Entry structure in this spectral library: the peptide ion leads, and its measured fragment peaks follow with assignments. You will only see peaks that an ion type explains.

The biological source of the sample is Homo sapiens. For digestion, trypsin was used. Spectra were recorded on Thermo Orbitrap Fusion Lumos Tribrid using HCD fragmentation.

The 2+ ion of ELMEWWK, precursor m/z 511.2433
84.044 : 37 Imm-E-H2O
84.081 : 43 Imm-K-NH3
86.096 : 100 Imm-L/I
102.055 : 20 a1
104.052 : 49 Imm-M
129.102 : 42 y1-H2O
130.086 : 13 y1-NH3
147.113 : 28 y1
159.091 : 44 Imm-W
215.138 : 56 a2
243.132 : 8 b2
261.089 : 20 internal ME
316.128 : 8 internal EW
316.165 : 7 y2-NH3
333.192 : 43 y2
345.172 : 13 internal WW-CO
373.168 : 6 internal WW
447.169 : 14 internal MEW
519.273 : 23 y3
630.302 : 7 y4-H2O
648.316 : 15 y4
779.352 : 12 y5
Confidence: 99%

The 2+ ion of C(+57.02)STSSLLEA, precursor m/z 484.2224
84.044 : 31 Imm-E-H2O
86.096 : 100 Imm-L/I
90.055 : 19 y1
102.055 : 33 Imm-E
133.043 : 9 a1
201.086 : 58 y2-H2O
201.123 : 3 internal SL
215.139 : 11 internal LE-CO
219.098 : 3 y2
220.075 : 3 a2
230.059 : 2 b2-H2O
243.133 : 8 internal LE
248.069 : 8 b2
331.107 : 7 b3-H2O
349.118 : 5 b3
418.139 : 3 b4-H2O
505.172 : 7 b5-H2O
523.184 : 2 b5
618.257 : 3 b6-H2O
Confidence: 98%

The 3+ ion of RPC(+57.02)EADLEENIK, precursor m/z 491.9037
102.055 : 22 Imm-E
129.102 : 15 y1-H2O
130.086 : 11 y1-NH3
147.112 : 18 y1
187.071 : 5 internal AD
207.599 : 14 b3²⁺
215.138 : 7 internal LE-CO
216.097 : 11 internal EN-CO
226.082 : 11 internal EN-H2O
243.134 : 6 internal LE
244.092 : 17 internal EN
254.160 : 28 b2
260.197 : 15 y2
272.120 : 7 b4²⁺
290.079 : 4 internal C(+57.02)E
355.124 : 18 internal EEN-H2O
373.135 : 17 internal EEN
374.240 : 11 y3
396.179 : 4 b3-H2O
414.190 : 21 b3
485.270 : 11 y4-H2O
486.216 : 5 b8²⁺
503.282 : 25 y4
515.239 : 23 a4
543.234 : 55 b4
632.323 : 47 y5
711.290 : 9 b6-H2O
712.281 : 9 b6-NH3
729.297 : 100 b6
745.416 : 11 y6
860.439 : 8 y7
Confidence: 99%

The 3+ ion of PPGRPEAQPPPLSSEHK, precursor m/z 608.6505
110.071 : 42 Imm-H
129.102 : 14 y1-H2O
147.113 : 13 y1
266.161 : 28 y2-H2O
284.171 : 37 y2
311.181 : 13 internal PGR
417.217 : 73 b8²⁺
447.739 : 38 y8²⁺
465.745 : 23 b9²⁺
496.265 : 23 y9²⁺
500.242 : 9 y4
587.279 : 14 y5
611.308 : 13 internal PPLSSE
700.355 : 12 y6
705.373 : 21 b7
779.403 : 13 y7-H2O
797.416 : 72 y7
805.432 : 51 a8
815.422 : 14 y15²⁺
833.427 : 100 b8
854.938 : 17 y16-H2O²⁺
855.438 : 33 y16-NH3²⁺
863.950 : 77 y16²⁺
894.469 : 77 y8
930.474 : 10 b9
973.517 : 11 y9-H2O
991.522 : 60 y9
Confidence: 99%

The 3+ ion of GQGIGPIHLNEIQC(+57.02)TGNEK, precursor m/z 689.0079
110.071 : 70 Imm-H
129.102 : 22 y1-H2O
130.086 : 12 y1-NH3
147.113 : 27 y1
155.081 : 14 internal GP
169.060 : 100 b2-NH3
186.087 : 99 b2
223.155 : 17 internal IH-CO
226.082 : 33 b3-NH3
243.108 : 76 b3
244.093 : 18 internal NE
251.150 : 35 internal IH
258.146 : 18 y2-H2O
373.172 : 14 y3-NH3
390.199 : 14 y3
405.227 : 29 internal GPIH
447.220 : 45 y4
494.236 : 12 internal HLNE
548.267 : 45 y5
575.329 : 28 internal PIHLN
704.373 : 13 internal PIHLNE
708.302 : 71 y6
721.838 : 48 y12²⁺
818.352 : 12 y7-H2O
819.332 : 43 y7-NH3
836.360 : 40 y7
855.422 : 34 y15²⁺
940.466 : 35 y17²⁺
949.444 : 35 y8
1078.476 : 19 y9
1192.527 : 58 y10
1305.610 : 37 y11
Confidence: 99%